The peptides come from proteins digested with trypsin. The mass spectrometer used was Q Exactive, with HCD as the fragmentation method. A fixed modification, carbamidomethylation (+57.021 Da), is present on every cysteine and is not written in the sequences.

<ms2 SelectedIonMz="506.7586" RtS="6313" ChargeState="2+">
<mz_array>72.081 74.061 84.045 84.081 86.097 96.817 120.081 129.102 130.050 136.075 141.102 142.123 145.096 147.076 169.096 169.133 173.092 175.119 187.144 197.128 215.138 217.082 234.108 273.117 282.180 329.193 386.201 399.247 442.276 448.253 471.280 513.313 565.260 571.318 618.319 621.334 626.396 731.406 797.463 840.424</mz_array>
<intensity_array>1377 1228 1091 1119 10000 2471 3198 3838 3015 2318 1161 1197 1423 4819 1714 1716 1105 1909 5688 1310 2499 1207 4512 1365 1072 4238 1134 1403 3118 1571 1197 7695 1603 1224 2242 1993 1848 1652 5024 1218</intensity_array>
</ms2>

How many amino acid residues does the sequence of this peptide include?
Residues: 9.

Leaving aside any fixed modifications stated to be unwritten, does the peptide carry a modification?
None.

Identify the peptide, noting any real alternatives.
{"ATKFPSFSQ": "98%"}

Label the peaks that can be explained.
T immonium = 74.061, Q-NH3 immonium = 84.045, K-NH3 immonium = 84.081, F immonium = 120.081, y1-NH3 = 130.050, a2 = 145.096, y1 = 147.076, b2 = 173.092, y2-NH3 = 217.082, y2 = 234.108, b4 = 448.253, y5 = 565.260, y7 = 840.424